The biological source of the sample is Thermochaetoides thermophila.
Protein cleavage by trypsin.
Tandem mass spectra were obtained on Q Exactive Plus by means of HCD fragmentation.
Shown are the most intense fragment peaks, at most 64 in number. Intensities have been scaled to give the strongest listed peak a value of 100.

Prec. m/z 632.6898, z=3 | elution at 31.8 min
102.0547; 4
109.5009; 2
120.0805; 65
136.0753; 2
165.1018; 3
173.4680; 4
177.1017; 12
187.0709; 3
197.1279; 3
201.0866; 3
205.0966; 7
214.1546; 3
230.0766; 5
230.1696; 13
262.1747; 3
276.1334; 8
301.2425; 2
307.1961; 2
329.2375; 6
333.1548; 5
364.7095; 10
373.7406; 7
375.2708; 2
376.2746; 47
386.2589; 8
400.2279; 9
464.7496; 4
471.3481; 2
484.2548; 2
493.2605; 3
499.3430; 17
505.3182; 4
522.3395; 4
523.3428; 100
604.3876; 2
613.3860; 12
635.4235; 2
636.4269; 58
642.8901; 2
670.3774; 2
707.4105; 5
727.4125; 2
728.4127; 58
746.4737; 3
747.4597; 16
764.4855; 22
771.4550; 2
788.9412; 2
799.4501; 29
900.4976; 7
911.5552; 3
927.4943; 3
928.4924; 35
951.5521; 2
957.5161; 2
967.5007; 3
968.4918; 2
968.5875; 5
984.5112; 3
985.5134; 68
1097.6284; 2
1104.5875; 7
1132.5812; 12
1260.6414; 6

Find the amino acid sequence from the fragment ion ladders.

The precursor m/z of 632.6898 at charge 3+ translates to a neutral mass of 1895.048 Da.

Take water plus a proton (19.018) as the start and read the y series from the C-terminus:
y1 376.2746: +357.2568 = K(+229.16)
y2 523.3428: +147.0682 = F
y3 636.4269: +113.0841 = L/I
y4 764.4855: +128.0586 = Q
y5 911.5552: +147.0697 = F
The gap from the last y ion to the whole peptide (MH+) is 984.50, which corresponds to unidentified residues

With a proton (1.007) as the starting point, the b ladder from the N-terminus reads:
b1 329.2375: +328.2302 = V with the terminal +229.16
b2 386.2589: +57.0214 = G
b3 499.3430: +113.0841 = L/I
b4 613.3860: +114.0430 = N
b5 728.4127: +115.0267 = D
b6 799.4501: +71.0374 = A
b7 928.4924: +129.0423 = E
b8 985.5134: +57.0210 = G
b9 1132.5812: +147.0678 = F
b10 1260.6414: +128.0602 = Q
End of the b ladder to MH+ - H2O: 617.40 = unidentified residues

Sequence matched: (+229.16)-VGINDAEGFQLFK(+229.16) (theoretical mass 1895.056 Da). These steps cannot tell L from I.

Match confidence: 99%
Annotation:
- imm(E), 102.05
- imm(F), 120.08
- int. GF-CO, 177.10
- int. DA, 187.07
- int. AE, 201.09
- int. GF, 205.10
- int. ND, 230.08
- tag ion, 230.17
- y2^2+, 262.17
- int. FQ, 276.13
- a1, 301.24
- b1, 329.24
- int. GFQ, 333.15
- y1, 376.27
- b2, 386.26
- a3, 471.35
- b3, 499.34
- y2, 523.34
- b4, 613.39
- y3, 636.43
- b5, 728.41
- y4-H2O, 746.47
- y4-NH3, 747.46
- y4, 764.49
- a6, 771.46
- b6, 799.45
- a7, 900.50
- y5, 911.56
- b7, 928.49
- y6-NH3, 951.55
- a8, 957.52
- b8-H2O, 967.50
- b8-NH3, 968.49
- b8, 985.51
- a9, 1104.59
- b9, 1132.58
- b10, 1260.64